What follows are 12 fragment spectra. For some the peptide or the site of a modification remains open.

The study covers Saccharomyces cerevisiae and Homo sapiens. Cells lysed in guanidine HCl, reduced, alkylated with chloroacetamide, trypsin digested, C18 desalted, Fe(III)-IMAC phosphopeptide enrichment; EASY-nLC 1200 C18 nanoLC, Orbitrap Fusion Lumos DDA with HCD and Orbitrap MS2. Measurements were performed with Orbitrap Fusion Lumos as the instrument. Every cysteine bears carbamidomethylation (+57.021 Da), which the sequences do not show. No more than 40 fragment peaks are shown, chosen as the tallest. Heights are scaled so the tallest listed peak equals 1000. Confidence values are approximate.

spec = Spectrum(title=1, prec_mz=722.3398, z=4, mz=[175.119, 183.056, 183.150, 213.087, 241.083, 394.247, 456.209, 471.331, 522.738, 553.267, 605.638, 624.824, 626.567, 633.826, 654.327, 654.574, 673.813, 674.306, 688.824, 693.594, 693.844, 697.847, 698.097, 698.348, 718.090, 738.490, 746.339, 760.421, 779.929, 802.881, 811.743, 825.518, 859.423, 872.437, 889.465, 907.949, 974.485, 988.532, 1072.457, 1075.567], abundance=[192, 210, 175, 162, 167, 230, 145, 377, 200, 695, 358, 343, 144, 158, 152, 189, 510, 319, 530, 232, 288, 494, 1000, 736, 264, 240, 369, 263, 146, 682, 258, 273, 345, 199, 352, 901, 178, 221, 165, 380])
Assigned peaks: nothing assigned
Peptide call: none found

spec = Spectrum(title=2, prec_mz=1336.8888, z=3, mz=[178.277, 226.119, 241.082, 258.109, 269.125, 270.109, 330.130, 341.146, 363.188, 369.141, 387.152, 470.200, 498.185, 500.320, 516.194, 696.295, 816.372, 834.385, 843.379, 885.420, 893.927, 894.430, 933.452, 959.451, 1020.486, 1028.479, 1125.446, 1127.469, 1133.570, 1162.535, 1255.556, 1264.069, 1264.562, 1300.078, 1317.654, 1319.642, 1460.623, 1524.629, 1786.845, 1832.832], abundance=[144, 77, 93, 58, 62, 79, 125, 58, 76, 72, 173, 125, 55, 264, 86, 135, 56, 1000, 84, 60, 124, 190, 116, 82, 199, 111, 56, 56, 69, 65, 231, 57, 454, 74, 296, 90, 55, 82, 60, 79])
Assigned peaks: nothing assigned
Peptide call: no peptide assigned

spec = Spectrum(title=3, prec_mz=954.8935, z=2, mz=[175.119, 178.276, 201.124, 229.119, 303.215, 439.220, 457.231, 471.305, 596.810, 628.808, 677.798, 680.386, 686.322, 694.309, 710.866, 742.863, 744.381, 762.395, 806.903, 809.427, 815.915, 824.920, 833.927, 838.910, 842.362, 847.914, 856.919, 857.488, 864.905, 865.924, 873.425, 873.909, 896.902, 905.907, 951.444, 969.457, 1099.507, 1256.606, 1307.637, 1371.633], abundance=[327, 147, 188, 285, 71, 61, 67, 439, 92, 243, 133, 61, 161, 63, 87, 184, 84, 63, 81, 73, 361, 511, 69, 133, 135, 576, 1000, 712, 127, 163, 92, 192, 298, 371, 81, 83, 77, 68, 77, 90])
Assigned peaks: nothing assigned
Peptide call: unassigned

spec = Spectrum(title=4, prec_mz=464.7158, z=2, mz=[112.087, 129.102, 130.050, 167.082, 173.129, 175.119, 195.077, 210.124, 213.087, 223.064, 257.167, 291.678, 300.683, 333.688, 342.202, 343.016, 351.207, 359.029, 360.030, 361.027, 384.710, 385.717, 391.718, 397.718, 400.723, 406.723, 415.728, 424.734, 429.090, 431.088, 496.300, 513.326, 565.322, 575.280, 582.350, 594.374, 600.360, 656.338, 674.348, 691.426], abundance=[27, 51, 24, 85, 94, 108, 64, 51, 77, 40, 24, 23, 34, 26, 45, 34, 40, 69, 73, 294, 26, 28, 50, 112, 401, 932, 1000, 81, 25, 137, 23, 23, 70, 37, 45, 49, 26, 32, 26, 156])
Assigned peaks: 175.119 is y1 +R, 130.050 is b1 +[Acetyl]-S, 513.326 is y4-H3PO4, 257.167 is y4-H3PO4++, 600.360 is y5-H3PO4, 300.683 is y5-H3PO4++, 351.207 is y6-H3PO4++, 213.087 is b2-H2O, 656.338 is b6-H3PO4, 415.728 is p-H3PO4++, 112.087 is Imm-R-NH3
Peptide call: [Acetyl]-STSS[Phospho]LRR (0.95)
Share of listed intensity explained: 31%

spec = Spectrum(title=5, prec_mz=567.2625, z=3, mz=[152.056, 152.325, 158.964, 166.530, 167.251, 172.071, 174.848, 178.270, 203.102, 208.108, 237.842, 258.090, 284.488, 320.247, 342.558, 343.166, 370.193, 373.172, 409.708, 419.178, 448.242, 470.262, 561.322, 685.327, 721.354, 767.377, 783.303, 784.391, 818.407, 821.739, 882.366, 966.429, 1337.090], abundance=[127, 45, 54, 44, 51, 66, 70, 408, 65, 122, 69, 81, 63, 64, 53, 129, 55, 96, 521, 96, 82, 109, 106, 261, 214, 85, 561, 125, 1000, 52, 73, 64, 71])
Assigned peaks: nothing assigned
Peptide call: none found

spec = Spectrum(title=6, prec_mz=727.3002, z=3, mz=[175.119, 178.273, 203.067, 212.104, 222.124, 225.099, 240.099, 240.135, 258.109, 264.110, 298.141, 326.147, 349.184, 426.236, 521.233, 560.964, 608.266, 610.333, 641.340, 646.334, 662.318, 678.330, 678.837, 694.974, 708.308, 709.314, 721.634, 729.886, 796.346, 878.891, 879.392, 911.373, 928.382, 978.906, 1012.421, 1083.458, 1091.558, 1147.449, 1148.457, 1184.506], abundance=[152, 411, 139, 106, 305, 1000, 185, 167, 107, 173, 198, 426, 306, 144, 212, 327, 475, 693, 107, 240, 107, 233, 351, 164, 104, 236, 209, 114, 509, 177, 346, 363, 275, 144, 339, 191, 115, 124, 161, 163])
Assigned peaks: nothing assigned
Peptide call: no peptide assigned

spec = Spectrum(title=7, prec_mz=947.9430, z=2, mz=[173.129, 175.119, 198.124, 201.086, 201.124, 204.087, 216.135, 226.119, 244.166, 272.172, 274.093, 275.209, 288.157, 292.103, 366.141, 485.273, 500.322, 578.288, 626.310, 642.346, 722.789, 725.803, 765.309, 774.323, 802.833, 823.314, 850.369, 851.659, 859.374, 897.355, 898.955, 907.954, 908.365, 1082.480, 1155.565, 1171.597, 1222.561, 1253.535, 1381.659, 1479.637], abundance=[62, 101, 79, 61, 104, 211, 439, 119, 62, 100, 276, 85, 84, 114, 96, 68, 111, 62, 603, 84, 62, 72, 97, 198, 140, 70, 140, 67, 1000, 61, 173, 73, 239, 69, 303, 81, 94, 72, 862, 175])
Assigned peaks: nothing assigned
Peptide call: no confident match

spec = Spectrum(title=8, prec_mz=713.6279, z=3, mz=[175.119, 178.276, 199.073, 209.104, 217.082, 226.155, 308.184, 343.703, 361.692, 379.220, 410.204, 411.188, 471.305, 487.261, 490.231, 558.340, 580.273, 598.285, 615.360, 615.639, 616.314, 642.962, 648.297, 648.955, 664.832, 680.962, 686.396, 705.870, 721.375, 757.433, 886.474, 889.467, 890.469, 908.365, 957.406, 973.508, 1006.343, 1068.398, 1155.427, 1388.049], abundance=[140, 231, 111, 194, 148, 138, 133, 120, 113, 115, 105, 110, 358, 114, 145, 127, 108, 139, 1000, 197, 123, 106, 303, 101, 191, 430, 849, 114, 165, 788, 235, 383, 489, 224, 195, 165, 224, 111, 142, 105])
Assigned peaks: 471.305 is y4, 558.340 is y5 +S, 615.360 is y6 +G, 308.184 is y6++, 686.396 is y7 +A, 343.703 is y7++, 757.433 is y8 +A, 379.220 is y8++, 886.474 is y9 +E, 973.508 is y10 +S, 487.261 is y10++, 1006.343 is b8, 490.231 is b4-H3PO4, 908.365 is b8-H3PO4, 1068.398 is b9-H3PO4, 1155.427 is b10-H3PO4, 199.073 is internal ES-H2O, 217.082 is internal ES
Peptide call: KS[Phospho]YESSEDCSEAAGSPARK (0.80) / KSYES[Phospho]SEDCSEAAGSPARK (0.10) / KSYESS[Phospho]EDCSEAAGSPARK (0.10)

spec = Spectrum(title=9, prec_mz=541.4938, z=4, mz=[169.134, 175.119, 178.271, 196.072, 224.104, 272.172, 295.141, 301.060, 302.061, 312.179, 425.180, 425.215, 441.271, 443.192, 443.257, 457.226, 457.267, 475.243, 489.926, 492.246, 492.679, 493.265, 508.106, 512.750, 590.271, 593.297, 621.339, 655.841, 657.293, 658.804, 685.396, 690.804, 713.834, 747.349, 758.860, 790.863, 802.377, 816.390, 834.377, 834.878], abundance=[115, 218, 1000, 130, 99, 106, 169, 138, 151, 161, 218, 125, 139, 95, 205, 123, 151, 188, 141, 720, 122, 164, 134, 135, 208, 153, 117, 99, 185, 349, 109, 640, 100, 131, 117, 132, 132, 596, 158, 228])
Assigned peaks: 175.119 is y1 +R, 312.179 is y2 +H, 475.243 is y3 +Y, 590.271 is y4 +D, 690.804 is y11++, 747.349 is y12++ +I, 790.863 is y13++ +S, 834.377 is y14++ +S, 657.293 is b12++, 713.834 is b13++ +L, 457.226 is y3-H2O, 658.804 is y11-CH4SO++, 758.860 is y13-CH4SO++, 802.377 is y14-CH4SO++, 685.396 is b7-H3PO4, 834.878 is y14++ M+1
Peptide call: KS[Phospho]SISSISGRDDLM[Oxidation]DYHR (0.55) / KSS[Phospho]ISSISGRDDLM[Oxidation]DYHR (0.35) / KSSIS[Phospho]SISGRDDLM[Oxidation]DYHR (0.05)

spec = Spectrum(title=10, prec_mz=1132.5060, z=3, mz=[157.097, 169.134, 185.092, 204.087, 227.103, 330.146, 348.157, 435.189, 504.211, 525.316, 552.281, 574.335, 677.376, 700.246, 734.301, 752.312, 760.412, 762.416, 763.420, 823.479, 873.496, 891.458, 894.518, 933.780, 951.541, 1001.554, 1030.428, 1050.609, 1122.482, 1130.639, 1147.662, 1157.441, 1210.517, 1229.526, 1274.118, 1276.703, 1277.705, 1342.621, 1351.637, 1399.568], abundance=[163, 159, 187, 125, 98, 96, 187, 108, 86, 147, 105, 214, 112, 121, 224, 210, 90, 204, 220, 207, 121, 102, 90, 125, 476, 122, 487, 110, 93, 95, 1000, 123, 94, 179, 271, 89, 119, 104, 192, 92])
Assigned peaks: nothing assigned
Peptide call: not identified

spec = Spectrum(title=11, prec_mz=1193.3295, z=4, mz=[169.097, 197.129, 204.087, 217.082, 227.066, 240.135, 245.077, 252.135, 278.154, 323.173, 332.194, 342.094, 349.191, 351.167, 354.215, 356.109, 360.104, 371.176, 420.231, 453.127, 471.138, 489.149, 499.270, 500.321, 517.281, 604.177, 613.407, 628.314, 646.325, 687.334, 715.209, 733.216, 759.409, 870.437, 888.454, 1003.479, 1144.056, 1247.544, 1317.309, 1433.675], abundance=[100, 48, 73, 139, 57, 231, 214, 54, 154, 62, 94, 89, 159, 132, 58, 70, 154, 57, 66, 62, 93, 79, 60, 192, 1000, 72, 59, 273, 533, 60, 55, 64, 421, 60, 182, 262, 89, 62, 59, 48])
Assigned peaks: nothing assigned
Peptide call: unknown

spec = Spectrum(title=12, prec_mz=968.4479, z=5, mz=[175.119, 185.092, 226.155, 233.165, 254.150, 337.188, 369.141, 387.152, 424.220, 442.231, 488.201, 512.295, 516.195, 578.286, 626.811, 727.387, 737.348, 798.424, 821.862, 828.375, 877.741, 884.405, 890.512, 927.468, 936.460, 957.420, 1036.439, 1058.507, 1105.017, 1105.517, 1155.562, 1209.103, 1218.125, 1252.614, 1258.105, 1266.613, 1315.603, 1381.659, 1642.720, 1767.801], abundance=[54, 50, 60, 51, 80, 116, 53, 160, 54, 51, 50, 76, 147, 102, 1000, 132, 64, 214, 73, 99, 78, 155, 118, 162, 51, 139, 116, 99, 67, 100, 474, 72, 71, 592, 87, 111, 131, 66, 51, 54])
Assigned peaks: nothing assigned
Peptide call: no peptide assigned